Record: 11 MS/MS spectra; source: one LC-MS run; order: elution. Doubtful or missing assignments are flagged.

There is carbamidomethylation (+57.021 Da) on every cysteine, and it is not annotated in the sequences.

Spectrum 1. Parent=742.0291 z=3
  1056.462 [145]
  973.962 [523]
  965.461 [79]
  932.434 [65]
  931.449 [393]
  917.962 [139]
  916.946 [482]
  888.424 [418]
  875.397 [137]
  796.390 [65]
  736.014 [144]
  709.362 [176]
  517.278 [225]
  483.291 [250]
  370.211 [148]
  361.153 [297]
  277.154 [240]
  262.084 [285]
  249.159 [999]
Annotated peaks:
- y4, 517.278
- y15 2+, 888.424
- y16 2+, 916.946
- y17 2+, 973.962
- b2, 277.154
- y17-NH3 2+, 965.461
- a2, 249.159
- parent-NH3 3+, 736.014
Putative peptide: LYNGPFDGHHDRPVTPWSK picked at isotope +1 (60%)
Observed mass: 2223.065 Da (M+1 peak)

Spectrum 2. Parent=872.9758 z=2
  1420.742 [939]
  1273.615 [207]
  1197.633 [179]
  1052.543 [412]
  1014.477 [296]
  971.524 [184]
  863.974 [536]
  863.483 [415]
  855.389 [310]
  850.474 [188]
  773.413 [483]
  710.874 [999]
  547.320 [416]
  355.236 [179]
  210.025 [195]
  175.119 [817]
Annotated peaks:
- y1, 175.119
- y5, 547.320
- y7, 773.413
- b3, 355.236
- b8, 971.524
- b10, 1197.633
- y11-NH3, 1273.615
- parent-H2O 2+, 863.483
- parent-NH3 2+, 863.974
Putative peptide: LLQVTMREPEALSTR picked at isotope +1 (90%)
Calculated monoisotopic mass: 1742.9349 Da | Backbone bonds with an ion: 4 of 14 | Protein: Carboxylesterase (estC, Q88NS7) | Observed mass: 1743.937 Da (M+1 peak)

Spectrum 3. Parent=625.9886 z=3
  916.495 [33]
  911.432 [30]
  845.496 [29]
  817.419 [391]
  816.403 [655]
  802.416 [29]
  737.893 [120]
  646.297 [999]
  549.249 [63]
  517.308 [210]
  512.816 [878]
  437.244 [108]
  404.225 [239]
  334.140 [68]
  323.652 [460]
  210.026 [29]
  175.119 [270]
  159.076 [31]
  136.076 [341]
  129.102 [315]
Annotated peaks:
- y1, 175.119
- y4, 549.249
- y5, 646.297
- y5 2+, 323.652
- y7, 816.403
- b2, 159.076
- imm. Y, 136.076
Putative peptide: ASPDLKANYVGLPCVDR picked at isotope +1 (90%)
Calculated monoisotopic mass: 1873.9356 Da | Backbone bonds with an ion: 5 of 16 | Protein: Hypoxanthine-guanine phosphoribosyltransferase (PP_0747, Q88PV1) | Observed mass: 1874.944 Da (M+1 peak)

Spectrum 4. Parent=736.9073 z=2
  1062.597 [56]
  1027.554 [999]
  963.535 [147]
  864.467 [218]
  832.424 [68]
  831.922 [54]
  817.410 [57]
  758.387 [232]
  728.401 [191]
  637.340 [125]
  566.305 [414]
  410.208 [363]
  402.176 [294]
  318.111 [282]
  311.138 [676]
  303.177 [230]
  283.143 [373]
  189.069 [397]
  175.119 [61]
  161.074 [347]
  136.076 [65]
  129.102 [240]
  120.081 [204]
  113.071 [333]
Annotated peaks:
- y5, 566.305
- y6, 637.340
- y8, 864.467
- y9, 963.535
- y10, 1062.597
- b2, 311.138
- b3, 410.208
- y1-H2O, 129.102
- a2, 283.143
- imm. F, 120.081
- imm. Y, 136.076
Putative peptide: FYVVVNIAPHNAK picked at isotope +1 (99%)
Calculated monoisotopic mass: 1470.7983 Da | Backbone bonds with an ion: 6 of 12 | Protein: Peptidase (yegQ, Q88KT3) | Observed mass: 1471.800 Da (M+1 peak)

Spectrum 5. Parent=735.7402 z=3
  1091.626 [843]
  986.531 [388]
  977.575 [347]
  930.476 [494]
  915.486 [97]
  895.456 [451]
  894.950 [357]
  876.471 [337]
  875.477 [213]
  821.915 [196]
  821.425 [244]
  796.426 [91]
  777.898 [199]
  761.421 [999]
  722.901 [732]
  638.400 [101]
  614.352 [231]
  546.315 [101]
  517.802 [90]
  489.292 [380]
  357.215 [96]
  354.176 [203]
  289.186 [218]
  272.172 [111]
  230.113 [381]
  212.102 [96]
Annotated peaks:
- y3, 289.186
- y6, 638.400
- y9, 977.575
- y9 2+, 489.292
- y10 2+, 517.802
- y11, 1091.626
- y11 2+, 546.315
- y15 2+, 722.901
- y16 2+, 796.426
- b3, 357.215
- b6, 614.352
- b7, 761.421
- b9, 915.486
- b10, 986.531
- int GGP, 212.102
- int PGAQ, 354.176
Putative peptide: KLN[Deamidated]SAVFPGAQGGPLEHVIAAK (85%)
Calculated monoisotopic mass: 2204.1954 Da | Error: +1.5 ppm | Backbone bonds with an ion: 10 of 21 | Protein: Serine hydroxymethyltransferase 2 (glyA2, Q88Q27) | Observed mass: 2204.199 Da

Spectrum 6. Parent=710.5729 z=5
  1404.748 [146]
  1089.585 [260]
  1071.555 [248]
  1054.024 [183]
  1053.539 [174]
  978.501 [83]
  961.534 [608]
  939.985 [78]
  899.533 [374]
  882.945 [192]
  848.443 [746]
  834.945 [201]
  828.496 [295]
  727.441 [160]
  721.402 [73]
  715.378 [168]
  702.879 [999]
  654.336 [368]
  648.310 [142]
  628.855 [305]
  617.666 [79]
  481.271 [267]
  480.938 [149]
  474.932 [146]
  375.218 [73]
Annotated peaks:
- y7, 848.443
- y8, 961.534
- y8 2+, 481.271
- y9, 1089.585
- y12, 1404.748
- y12 2+, 702.879
- y16 2+, 882.945
- y19 2+, 1053.539
- b7 2+, 375.218
- b12 2+, 628.855
- b14 3+, 480.938
- b16 2+, 834.945
- b21 2+, 1071.555
Putative peptide: LAKGELHVISAHPSPMLSASDPAFQLSDTIEKR picked at isotope +3 (90%)
Calculated monoisotopic mass: 3544.8348 Da | Backbone bonds with an ion: 9 of 32 | Protein: Universal stress protein family (PP_2187, Q88KV2) | Observed mass: 3547.828 Da (M+3 peak)

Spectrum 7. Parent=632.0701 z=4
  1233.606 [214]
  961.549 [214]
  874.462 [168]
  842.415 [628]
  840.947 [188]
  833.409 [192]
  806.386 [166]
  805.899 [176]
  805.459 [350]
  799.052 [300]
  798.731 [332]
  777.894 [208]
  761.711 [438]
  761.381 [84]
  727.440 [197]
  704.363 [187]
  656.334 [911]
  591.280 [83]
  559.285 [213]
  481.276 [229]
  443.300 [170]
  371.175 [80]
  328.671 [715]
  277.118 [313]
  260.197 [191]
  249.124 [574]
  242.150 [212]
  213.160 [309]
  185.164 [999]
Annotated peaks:
- y2, 260.197
- y7, 727.440
- y9, 961.549
- y9 2+, 481.276
- y15 2+, 840.947
- y20 3+, 761.711
- b2, 242.150
Putative peptide: LQDATEWGKWYGQPHGAPELLK picked at isotope +1 (60%)
Observed mass: 2524.251 Da (M+1 peak)

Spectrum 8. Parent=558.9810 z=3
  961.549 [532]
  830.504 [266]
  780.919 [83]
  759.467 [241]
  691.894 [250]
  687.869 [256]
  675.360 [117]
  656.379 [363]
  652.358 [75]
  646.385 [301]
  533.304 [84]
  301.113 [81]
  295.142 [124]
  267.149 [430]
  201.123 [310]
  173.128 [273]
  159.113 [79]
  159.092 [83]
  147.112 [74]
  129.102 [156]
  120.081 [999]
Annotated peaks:
- y1, 147.112
- y4, 533.304
- y5, 646.385
- y6, 759.467
- y7, 830.504
- y8, 961.549
- y11 2+, 652.358
- y12 2+, 687.869
- y14 2+, 780.919
- b2, 201.123
- y1-H2O, 129.102
- a2, 173.128
- int ADN, 301.113
Putative peptide: LSVADNIMAILETRK picked at isotope +1 (99%)
Calculated monoisotopic mass: 1672.9182 Da | Backbone bonds with an ion: 10 of 14 | Protein: Lipopolysaccharide export system ATP-binding protein LptB (lptB, Q88P99) | Observed mass: 1673.921 Da (M+1 peak)

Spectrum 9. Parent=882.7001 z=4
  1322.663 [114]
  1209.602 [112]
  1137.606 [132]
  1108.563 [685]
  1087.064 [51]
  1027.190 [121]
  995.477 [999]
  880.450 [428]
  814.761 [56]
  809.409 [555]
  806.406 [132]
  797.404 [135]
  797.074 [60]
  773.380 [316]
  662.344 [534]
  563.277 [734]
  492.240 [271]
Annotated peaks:
- y4, 492.240
- y5, 563.277
- y6, 662.344
- y8, 880.450
- y9, 995.477
- y10, 1108.563
- y12, 1322.663
- b20 3+, 773.380
- b21 3+, 806.406
Putative peptide: IAFDPQHTPPRELSKDEIQDVIDAFVASTER picked at isotope +3 (85%)
Calculated monoisotopic mass: 3523.7583 Da | Backbone bonds with an ion: 8 of 30 | Protein: Xenobiotic reductase (PP_1478, Q88MU0) | Observed mass: 3526.771 Da (M+3 peak)

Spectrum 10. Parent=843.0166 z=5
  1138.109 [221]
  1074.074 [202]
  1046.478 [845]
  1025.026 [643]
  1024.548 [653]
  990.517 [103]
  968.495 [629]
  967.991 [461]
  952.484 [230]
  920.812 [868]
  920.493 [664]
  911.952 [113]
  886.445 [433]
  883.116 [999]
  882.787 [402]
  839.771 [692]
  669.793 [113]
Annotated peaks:
- y16 2+, 967.991
- y17 2+, 1024.548
- y18 2+, 1074.074
- y19 2+, 1138.109
- y22 3+, 839.771
- y23 3+, 882.787
- y24 3+, 920.493
- y23 3+ iso1, 883.116
- y16 2+ iso1, 968.495
Putative peptide: SQEEFFHTFN[Deamidated]ALLEGGQQVILTSDRYPKEIEGLEER (20%) or SQEEFFHTFNALLEGGQQVILTSDRYPKEIEGLEER picked at isotope +1 (20%) or SQEEFFHTFNALLEGGQ[Deamidated]QVILTSDRYPKEIEGLEER (15%) or SQ[Deamidated]EEFFHTFNALLEGGQQVILTSDRYPKEIEGLEER (5%)
A deamidated peptide is hard to tell from a heavier isotope of the unmodified one.
Observed mass: 4210.047 Da

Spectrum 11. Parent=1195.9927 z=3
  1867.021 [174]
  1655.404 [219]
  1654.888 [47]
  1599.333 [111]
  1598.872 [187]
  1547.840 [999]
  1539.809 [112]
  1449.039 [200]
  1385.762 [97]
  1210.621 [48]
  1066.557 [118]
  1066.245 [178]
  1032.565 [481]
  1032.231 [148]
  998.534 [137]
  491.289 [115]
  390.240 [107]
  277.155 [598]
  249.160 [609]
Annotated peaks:
- y18, 1867.021
- y29 2+, 1547.840
- y31 2+, 1654.888
- b2, 277.155
- b3, 390.240
- b4, 491.289
- a2, 249.160
Putative peptide: YILTPDIFDIIANTKPGKGGEIQITDALLQQAK picked at isotope +1 (55%)
Observed mass: 3584.956 Da (M+1 peak)

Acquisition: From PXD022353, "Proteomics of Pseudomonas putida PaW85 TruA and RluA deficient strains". Sample organism: Pseudomonas putida KT2440. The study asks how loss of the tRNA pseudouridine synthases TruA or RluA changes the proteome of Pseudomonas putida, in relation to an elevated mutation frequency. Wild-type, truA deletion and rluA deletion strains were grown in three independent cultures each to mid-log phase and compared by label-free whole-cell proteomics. The digestion used trypsin. Instrument = LTQ Orbitrap XL.